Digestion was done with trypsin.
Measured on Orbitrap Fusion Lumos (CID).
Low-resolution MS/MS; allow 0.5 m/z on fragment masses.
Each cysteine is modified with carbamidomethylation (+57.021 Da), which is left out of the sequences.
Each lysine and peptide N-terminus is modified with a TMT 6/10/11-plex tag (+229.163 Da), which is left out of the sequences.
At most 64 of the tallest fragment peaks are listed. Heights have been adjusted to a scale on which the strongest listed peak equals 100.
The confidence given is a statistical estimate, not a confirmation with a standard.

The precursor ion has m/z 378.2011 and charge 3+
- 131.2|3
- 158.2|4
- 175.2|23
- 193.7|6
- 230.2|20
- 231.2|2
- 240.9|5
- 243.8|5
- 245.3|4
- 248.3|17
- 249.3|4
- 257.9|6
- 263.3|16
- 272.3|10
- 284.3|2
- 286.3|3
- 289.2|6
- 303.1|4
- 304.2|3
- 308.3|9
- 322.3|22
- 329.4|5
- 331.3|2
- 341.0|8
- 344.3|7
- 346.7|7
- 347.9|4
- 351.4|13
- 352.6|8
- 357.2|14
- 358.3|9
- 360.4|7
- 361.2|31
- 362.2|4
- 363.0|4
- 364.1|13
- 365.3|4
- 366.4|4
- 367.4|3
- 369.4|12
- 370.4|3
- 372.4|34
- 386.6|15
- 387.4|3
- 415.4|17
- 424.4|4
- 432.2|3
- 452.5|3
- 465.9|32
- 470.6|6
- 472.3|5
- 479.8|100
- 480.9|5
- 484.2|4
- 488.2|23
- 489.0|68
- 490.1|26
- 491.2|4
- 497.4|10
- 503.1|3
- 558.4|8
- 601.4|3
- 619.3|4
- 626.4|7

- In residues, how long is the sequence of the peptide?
  It has 7 residues.

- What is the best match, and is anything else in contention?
  1. RQEEGER	0.99

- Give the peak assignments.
  175.2 y_1, 322.3 b_3++, 361.2 y_3, 362.2 y_3 isotope, 372.4 p-H2O+++, 415.4 b_5++, 479.8 b_6++, 497.4 b_2-NH3, 619.3 y_5

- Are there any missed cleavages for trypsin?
  1 skipped, after R1.

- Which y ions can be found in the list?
  y1, y3 and y5.

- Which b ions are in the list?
  b3, b5 and b6.

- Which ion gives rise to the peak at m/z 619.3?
  Peak at m/z 619.3, assigned y_5: the last 5 residues (EEGER), charge 1+.